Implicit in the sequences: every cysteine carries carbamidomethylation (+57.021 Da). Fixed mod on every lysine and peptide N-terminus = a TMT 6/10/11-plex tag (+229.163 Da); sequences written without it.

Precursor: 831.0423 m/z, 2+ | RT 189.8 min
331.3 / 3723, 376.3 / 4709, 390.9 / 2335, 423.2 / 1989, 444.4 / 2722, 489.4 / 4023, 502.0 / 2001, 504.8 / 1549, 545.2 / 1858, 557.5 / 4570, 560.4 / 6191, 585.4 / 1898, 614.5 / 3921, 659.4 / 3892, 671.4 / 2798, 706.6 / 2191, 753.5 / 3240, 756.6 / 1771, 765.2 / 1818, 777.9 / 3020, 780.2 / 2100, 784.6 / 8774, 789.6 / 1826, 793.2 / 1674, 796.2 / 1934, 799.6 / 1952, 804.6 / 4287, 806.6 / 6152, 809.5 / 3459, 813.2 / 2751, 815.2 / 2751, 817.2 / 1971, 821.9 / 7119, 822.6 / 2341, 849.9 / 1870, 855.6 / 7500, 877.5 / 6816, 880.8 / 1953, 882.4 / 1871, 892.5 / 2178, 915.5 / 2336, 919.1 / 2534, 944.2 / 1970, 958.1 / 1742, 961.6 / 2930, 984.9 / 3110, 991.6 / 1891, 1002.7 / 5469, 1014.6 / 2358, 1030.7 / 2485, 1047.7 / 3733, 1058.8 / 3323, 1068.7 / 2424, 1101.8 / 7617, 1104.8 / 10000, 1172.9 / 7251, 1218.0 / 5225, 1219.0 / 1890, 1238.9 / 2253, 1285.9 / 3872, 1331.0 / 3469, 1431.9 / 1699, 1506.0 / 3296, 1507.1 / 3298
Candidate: TILGGIAFVAIK
Estimated probability: 0.99
Mods: only the fixed ones; Calculated mass: 1660.0693 Da; Mass error: +0.4 ppm; Explained intensity: 59%; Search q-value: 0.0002; Order not shown by the fragments: none
Peak identities:
ion	m/z
y1	376.3
y2	489.4
y3	560.4
y4	659.4
y5	806.6
y6	877.5
y8	1047.7
y9	1104.8
y10	1218.0
y11	1331.0
b1	331.3
b2	444.4
b3	557.5
b4	614.5
b5	671.4
b6	784.6
b7	855.6
b8	1002.7
b9	1101.8
b10	1172.9
b11	1285.9
y5-NH3	789.6
y8-NH3	1030.7
a6	756.6
p-H2O^2+	821.9
y10 iso1	1219.0

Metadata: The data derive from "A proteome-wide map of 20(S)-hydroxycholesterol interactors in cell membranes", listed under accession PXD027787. Species sampled: Mus musculus. Sample conditions: strain: NIH3T3; material: cell lysate; extract: biotinylated 20(S)-hydroxycholesterol probe pulldown; method: TMT10plex labelling, real-time search. Protein cleavage by trypsin. Fragmentation was done with CID. The fragment scans are low resolution (about ±0.5 m/z).